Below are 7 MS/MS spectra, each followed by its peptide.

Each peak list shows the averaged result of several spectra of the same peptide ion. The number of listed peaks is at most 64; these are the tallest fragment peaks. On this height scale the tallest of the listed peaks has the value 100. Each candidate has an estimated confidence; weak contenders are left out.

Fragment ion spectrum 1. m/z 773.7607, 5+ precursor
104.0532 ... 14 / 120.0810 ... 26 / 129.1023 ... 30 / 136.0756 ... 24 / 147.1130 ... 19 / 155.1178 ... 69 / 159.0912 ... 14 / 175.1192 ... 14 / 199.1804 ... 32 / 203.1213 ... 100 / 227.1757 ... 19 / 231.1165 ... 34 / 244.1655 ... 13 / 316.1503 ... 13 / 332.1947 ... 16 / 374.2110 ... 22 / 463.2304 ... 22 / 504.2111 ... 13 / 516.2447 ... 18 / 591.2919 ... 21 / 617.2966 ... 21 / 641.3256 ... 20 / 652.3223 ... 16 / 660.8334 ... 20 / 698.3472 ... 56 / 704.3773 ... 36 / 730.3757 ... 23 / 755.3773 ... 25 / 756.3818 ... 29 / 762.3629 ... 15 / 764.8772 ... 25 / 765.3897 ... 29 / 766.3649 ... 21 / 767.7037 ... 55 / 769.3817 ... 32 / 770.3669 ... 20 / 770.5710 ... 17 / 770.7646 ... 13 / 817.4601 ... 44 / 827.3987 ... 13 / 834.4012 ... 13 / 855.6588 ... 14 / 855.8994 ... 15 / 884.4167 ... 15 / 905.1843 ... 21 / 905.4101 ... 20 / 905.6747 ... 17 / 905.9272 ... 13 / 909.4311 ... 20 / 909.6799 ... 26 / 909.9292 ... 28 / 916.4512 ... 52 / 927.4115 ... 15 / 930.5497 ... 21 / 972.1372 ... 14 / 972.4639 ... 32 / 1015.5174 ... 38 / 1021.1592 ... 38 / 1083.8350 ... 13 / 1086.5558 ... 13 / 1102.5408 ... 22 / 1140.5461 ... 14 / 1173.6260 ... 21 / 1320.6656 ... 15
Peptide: VMTDNGWFAARPSGTEDAYKIYC[Carbamidomethyl]ESFLGEEHRK, probability 90%
Modifications: carbamidomethylation on C23
Theoretical neutral mass: 3863.7672 Da
Share of listed intensity explained: 35%
Order not fixed by the main ion series: V1-M2, T3-W7, A9-K20, I21-E24, F26-L27, E29-R32
Fragment ions:
- imm(M), 104.0532
- imm(F), 120.0810
- y1-H2O+, 129.1023
- imm(Y), 136.0756
- y1+, 147.1130
- imm(W), 159.0912
- a2+, 203.1213
- b2+, 231.1165
- y5+, 698.3472
- y6+, 755.3773
- precursor-NH3^5, 770.3669
- precursor-NH3^5 M+1, 770.5710
- precursor-NH3^5 M+2, 770.7646
- y13++, 834.4012
- y25+++, 972.1372
- y25+++ M+1, 972.4639
- y8+, 1015.5174
- y26+++, 1021.1592
- y9+, 1102.5408

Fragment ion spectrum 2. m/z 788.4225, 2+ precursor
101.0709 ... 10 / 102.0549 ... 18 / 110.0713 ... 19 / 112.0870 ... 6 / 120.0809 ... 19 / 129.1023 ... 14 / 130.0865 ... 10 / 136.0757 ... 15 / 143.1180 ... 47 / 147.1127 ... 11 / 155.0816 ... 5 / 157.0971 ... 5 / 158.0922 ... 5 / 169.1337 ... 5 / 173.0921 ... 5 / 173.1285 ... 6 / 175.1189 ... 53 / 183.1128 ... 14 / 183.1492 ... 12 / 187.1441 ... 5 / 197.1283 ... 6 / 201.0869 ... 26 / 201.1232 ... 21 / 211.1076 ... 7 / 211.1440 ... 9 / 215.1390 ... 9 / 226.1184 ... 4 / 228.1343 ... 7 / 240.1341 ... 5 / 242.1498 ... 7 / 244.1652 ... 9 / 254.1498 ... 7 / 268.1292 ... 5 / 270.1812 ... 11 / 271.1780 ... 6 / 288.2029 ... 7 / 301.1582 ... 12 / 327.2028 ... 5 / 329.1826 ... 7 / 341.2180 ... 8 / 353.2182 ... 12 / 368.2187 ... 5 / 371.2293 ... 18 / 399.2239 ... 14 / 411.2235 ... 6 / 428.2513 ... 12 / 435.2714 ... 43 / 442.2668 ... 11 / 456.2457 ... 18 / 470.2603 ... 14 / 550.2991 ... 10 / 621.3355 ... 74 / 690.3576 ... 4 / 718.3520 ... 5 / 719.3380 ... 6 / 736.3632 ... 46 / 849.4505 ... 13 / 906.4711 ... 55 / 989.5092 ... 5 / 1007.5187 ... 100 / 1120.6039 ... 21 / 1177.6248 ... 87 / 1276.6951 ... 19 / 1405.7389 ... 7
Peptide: VAEVGITGLN[Deamidated]ADFLR, probability 99%
Modifications: deamidation on N10
Theoretical neutral mass: 1574.8304 Da
Share of listed intensity explained: 75%
Order not fixed by the main ion series: V1-A2
Fragment ions:
- imm(E), 102.0549
- imm(R-NH3), 112.0870
- imm(F), 120.0809
- VG-CO internal, 129.1023
- a2+, 143.1180
- VG internal, 157.0971
- y1-NH3+, 158.0922
- AE-CO internal, 173.0921
- y1+, 175.1189
- IT-CO internal, 187.1441
- IT-H2O internal, 197.1283
- AE internal, 201.0869
- IT internal, 215.1390
- VGI internal, 270.1812
- y2-NH3+, 271.1780
- y2+, 288.2029
- GITG internal, 329.1826
- a4+, 371.2293
- b4+, 399.2239
- a5+, 428.2513
- y3+, 435.2714
- b5+, 456.2457
- y4+, 550.2991
- y5+, 621.3355
- y6-H2O+, 718.3520
- y6-NH3+, 719.3380
- y6+, 736.3632
- y7+, 849.4505
- y8+, 906.4711
- y9-H2O+, 989.5092
- y9+, 1007.5187
- y10+, 1120.6039
- y11+, 1177.6248
- y12+, 1276.6951
- y13+, 1405.7389

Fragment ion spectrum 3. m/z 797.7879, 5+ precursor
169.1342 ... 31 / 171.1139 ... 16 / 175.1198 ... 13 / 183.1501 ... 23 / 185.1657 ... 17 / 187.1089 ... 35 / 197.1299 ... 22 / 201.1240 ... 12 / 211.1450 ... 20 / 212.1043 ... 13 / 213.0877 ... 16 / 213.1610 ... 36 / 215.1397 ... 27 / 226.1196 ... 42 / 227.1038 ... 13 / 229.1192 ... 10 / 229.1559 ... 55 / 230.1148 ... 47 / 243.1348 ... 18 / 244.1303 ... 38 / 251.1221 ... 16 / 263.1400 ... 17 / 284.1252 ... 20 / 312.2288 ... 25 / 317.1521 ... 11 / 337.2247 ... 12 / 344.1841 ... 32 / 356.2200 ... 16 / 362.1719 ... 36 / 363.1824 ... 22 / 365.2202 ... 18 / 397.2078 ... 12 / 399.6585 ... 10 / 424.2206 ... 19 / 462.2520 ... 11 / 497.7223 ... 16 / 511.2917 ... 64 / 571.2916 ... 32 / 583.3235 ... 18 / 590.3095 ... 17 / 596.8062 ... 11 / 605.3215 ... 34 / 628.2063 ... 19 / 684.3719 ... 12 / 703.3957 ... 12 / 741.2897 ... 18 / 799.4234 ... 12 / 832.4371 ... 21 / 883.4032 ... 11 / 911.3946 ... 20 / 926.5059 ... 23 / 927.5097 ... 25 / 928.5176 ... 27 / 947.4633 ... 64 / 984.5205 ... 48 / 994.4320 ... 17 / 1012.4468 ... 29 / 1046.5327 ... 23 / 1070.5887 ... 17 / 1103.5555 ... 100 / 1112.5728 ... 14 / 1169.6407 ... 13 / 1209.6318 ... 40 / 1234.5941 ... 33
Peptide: VAVGAN[Deamidated]DAYGQYDEN[Deamidated]LVQRVPKDVFMGVDELQVGMR, probability 90%
Modifications: deamidation on N6 and deamidation on N15
Theoretical neutral mass: 3983.9034 Da
Share of listed intensity explained: 23%
Order not fixed by the main ion series: V1-A2, V3-F25, G34-M35
Fragment ions:
- b2+, 171.1139
- y1+, 175.1198
- DVF internal, 362.1719
- y3+, 363.1824
- y4+, 462.2520
- y5+, 590.3095
- y6+, 703.3957
- y7+, 832.4371
- y8+, 947.4633
- y9+, 1046.5327
- y10+, 1103.5555
- y11+, 1234.5941

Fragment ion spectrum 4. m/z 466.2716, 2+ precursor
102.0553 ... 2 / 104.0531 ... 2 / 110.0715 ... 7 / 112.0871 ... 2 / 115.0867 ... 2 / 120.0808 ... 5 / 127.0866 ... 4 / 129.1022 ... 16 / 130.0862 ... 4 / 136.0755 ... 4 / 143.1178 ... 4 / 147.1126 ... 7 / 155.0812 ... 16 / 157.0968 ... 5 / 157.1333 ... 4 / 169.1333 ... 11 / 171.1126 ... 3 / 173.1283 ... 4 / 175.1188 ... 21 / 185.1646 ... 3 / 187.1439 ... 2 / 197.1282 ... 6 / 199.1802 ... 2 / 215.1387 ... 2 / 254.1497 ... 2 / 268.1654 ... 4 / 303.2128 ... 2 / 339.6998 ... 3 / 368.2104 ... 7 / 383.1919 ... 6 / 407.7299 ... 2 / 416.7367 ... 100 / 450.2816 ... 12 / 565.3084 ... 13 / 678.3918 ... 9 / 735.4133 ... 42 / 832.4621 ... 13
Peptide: VPGLDFKR, probability 99%
Modifications: none
Theoretical neutral mass: 930.5287 Da
Share of listed intensity explained: 81%
Order not fixed by the main ion series: none
Fragment ions:
- imm(R-NH3), 112.0871
- imm(F), 120.0808
- PG-CO internal, 127.0866
- GL-CO internal, 143.1178
- PG internal, 155.0812
- a2+, 169.1333
- GL internal, 171.1126
- y1+, 175.1188
- b2+, 197.1282
- b3+, 254.1497
- PGL internal, 268.1654
- y2+, 303.2128
- y5++, 339.6998
- y6++, 368.2104
- PGLD internal, 383.1919
- y7-H2O++, 407.7299
- y7++, 416.7367
- y3+, 450.2816
- y4+, 565.3084
- y5+, 678.3918
- y6+, 735.4133
- y7+, 832.4621

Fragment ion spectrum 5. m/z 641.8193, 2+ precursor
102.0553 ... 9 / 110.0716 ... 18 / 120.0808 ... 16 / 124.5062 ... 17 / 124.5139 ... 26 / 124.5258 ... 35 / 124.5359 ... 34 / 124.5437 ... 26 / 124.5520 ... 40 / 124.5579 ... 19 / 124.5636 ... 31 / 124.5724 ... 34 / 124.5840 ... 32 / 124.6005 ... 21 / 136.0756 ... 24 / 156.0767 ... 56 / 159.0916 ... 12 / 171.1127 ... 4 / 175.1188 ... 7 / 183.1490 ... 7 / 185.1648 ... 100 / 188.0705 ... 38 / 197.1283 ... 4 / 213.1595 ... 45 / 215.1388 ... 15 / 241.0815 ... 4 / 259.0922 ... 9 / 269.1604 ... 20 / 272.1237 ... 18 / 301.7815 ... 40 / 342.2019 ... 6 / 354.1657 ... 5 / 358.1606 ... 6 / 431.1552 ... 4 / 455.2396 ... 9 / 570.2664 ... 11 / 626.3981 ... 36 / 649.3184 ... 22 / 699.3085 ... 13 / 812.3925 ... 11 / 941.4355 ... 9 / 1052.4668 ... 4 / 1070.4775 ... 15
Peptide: VLEELEDWLH, probability 99%
Modifications: none
Theoretical neutral mass: 1281.6241 Da
Share of listed intensity explained: 38%
Order not fixed by the main ion series: V1-L2
Fragment ions:
- imm(E), 102.0553
- imm(H), 110.0716
- y1+, 156.0767
- imm(W), 159.0916
- a2+, 185.1648
- b2+, 213.1595
- y2+, 269.1604
- b3+, 342.2019
- LED internal, 358.1606
- EDW internal, 431.1552
- y3+, 455.2396
- y4+, 570.2664
- y5+, 699.3085
- y6+, 812.3925
- y7+, 941.4355
- y8-H2O+, 1052.4668
- y8+, 1070.4775

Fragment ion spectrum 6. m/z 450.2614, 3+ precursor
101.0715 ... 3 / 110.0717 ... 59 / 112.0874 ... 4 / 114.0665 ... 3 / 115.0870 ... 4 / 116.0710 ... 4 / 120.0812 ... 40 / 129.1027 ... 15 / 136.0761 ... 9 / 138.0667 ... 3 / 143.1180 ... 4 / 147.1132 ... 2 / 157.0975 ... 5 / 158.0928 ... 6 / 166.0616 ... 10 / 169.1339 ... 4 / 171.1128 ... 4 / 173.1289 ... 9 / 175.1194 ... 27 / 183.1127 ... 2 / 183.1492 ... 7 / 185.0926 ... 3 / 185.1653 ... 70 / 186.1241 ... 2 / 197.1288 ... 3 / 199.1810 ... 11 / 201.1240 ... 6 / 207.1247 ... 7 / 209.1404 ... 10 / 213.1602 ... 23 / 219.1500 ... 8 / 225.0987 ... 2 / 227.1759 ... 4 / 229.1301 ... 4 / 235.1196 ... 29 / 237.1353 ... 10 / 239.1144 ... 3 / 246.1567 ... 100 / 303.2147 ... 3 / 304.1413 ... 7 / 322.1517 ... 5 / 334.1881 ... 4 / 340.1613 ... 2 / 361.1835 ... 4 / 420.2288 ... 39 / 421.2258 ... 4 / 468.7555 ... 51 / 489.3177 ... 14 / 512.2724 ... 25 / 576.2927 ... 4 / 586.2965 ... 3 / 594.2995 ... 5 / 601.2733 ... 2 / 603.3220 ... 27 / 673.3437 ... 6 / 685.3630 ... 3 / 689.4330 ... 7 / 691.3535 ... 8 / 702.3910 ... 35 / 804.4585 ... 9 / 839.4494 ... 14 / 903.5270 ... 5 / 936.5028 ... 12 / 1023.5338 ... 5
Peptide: VLISPHVNKDAR, probability 99%
Modifications: none
Theoretical neutral mass: 1347.7623 Da
Share of listed intensity explained: 77%
Order not fixed by the main ion series: V1-L2, N8-K9
Fragment ions:
- imm(H), 110.0717
- imm(R-NH3), 112.0874
- SP-CO internal, 157.0975
- y1-NH3+, 158.0928
- IS-CO internal, 173.1289
- y1+, 175.1194
- IS-H2O internal, 183.1127
- SP internal, 185.0926
- a2+, 185.1653
- LI-CO internal, 199.1810
- IS internal, 201.1240
- PH-CO internal, 207.1247
- HV-CO internal, 209.1404
- b2+, 213.1602
- LI internal, 227.1759
- y2-NH3+, 229.1301
- PH internal, 235.1196
- HV internal, 237.1353
- y2+, 246.1567
- SPH-H2O internal, 304.1413
- SPH internal, 322.1517
- PHV internal, 334.1881
- y3+, 361.1835
- y7++, 420.2288
- SPHV internal, 421.2258
- y8++, 468.7555
- y9++, 512.2724
- y5-NH3+, 586.2965
- y5+, 603.3220
- y6-NH3+, 685.3630
- PHVNKD internal, 691.3535
- y6+, 702.3910
- y7+, 839.4494
- y8+, 936.5028
- y9+, 1023.5338

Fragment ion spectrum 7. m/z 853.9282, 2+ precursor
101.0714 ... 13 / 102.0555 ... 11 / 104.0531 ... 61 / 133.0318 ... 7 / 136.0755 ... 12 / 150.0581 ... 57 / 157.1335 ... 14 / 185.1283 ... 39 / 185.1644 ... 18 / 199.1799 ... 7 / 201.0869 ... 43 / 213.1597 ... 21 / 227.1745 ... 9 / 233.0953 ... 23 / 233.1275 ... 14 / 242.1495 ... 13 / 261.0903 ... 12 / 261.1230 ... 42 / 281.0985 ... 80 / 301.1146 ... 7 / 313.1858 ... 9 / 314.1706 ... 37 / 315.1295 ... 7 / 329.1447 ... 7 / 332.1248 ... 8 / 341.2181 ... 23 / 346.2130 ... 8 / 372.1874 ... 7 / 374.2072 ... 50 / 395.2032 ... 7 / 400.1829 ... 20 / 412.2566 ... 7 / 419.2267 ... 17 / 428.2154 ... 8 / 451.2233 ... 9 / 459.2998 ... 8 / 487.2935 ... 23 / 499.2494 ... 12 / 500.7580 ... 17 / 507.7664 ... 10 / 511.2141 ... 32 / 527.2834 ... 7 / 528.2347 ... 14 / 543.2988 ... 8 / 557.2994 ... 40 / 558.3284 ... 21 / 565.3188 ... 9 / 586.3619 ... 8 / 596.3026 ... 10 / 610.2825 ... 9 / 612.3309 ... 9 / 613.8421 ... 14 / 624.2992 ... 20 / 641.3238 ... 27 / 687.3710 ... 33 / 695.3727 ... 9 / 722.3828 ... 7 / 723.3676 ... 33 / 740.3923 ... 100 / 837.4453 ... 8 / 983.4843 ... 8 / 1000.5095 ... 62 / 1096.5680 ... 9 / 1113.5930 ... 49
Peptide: VLQADNVPYILAEMM, probability 99%
Modifications: none
Theoretical neutral mass: 1705.8419 Da
Share of listed intensity explained: 80%
Order not fixed by the main ion series: V1-L2, L11-E13
Fragment ions:
- imm(Q), 101.0714
- imm(E), 102.0555
- imm(M), 104.0531
- imm(Y), 136.0755
- y1+, 150.0581
- LA-CO internal, 157.1335
- LA internal, 185.1283
- a2+, 185.1644
- IL-CO internal, 199.1799
- AE internal, 201.0869
- b2+, 213.1597
- IL internal, 227.1745
- EM-CO internal, 233.0953
- PY-CO internal, 233.1275
- LQ internal, 242.1495
- EM internal, 261.0903
- PY internal, 261.1230
- y2+, 281.0985
- ADN internal, 301.1146
- LQA internal, 313.1858
- LAE internal, 314.1706
- QAD internal, 315.1295
- DNV internal, 329.1447
- AEM internal, 332.1248
- b3+, 341.2181
- PYI internal, 374.2072
- ADNV internal, 400.1829
- b4+, 412.2566
- LQAD internal, 428.2154
- PYIL internal, 487.2935
- b5+, 527.2834
- PYILA internal, 558.3284
- b6-NH3+, 624.2992
- b6+, 641.3238
- PYILAE internal, 687.3710
- b7-H2O+, 722.3828
- b7-NH3+, 723.3676
- b7+, 740.3923
- b8+, 837.4453
- b9-NH3+, 983.4843
- b9+, 1000.5095
- b10-NH3+, 1096.5680
- b10+, 1113.5930

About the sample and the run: Source species: Escherichia coli. The fragments were produced by HCD.